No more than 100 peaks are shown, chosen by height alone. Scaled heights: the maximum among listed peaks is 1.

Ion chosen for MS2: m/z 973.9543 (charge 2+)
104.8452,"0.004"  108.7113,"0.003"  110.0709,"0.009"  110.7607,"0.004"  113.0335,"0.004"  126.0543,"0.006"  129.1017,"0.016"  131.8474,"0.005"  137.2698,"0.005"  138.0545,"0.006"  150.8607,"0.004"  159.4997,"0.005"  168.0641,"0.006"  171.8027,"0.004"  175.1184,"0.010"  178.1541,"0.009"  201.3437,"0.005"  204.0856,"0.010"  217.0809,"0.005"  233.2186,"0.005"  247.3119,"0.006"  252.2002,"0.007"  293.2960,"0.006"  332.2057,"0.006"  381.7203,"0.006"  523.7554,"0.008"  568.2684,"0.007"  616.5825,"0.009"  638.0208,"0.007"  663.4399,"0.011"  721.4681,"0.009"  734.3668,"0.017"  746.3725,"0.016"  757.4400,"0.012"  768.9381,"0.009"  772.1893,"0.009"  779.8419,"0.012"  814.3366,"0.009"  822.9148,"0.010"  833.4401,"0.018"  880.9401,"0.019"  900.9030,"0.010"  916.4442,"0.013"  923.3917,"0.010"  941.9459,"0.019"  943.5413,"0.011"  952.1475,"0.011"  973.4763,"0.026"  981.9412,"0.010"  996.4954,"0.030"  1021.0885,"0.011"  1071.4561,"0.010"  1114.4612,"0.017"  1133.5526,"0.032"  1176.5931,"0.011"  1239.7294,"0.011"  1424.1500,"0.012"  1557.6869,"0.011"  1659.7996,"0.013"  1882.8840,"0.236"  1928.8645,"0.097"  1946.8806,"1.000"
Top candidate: (-17.03)-QQAM(+15.99)DQLHYVTELTDR [0.90]
Mods: cyclisation to pyroglutamate on the N-terminus and oxidation on M4; Elemental formula: C82H127N23O30S; Precursor error: +5.2 ppm; Backbone bonds with an ion: 5 of 15; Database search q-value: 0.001; Precursor neutral mass: 1945.894 Da
Fragment annotation:
1946.8806 → precursor
1133.5526 → y9
996.4954 → y8
941.9459 → precursor-CH4SO²⁺
833.4401 → y7
1114.4612 → b9
734.3668 → y6
175.1184 → y1
110.0709 → imm. H
814.3366 → b7

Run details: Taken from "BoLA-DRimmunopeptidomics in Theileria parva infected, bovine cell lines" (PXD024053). The sample was obtained from Bos taurus. No protease step here; the peptides were measured undigested.